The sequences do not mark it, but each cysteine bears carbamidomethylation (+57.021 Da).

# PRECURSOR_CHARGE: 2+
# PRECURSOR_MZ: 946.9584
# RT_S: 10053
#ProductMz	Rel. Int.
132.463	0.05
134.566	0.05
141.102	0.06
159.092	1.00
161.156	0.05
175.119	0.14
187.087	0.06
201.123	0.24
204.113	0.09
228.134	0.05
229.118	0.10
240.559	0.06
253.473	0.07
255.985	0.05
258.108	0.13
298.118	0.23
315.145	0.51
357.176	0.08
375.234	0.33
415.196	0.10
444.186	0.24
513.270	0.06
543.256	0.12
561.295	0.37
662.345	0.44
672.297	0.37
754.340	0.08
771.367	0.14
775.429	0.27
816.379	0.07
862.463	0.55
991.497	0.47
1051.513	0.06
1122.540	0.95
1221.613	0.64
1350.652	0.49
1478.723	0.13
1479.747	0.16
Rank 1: DIWQEVMESLTGESLR (99%)
Elemental formula: C81H129N21O29S | Explained intensity: 87% | Bonds covered: 12 of 15 | Protein: Acid phosphatase (NEMVEDRAFT_v1g239170, A7RLP2) | Precursor neutral mass: 1891.902 Da
Peak identities:
  159.092 immonium W
  175.119 y1+
  201.123 a2+
  229.118 b2+
  258.108 internal-QE
  315.145 internal-WQ
  357.176 internal-QEV
  375.234 y3+
  415.196 b3+
  444.186 internal-WQE
  543.256 b4+
  561.295 y5+
  662.345 y6+
  672.297 b5+
  754.340 b6-NH3+
  771.367 b6+
  775.429 y7+
  862.463 y8+
  991.497 y9+
  1122.540 y10+
  1221.613 y11+
  1350.652 y12+
  1478.723 y13+

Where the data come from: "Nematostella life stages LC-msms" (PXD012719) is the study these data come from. Sampled organism(s): Nematostella vectensis. The protease here was trypsin. Which instrument and fragmentation? Q Exactive and HCD.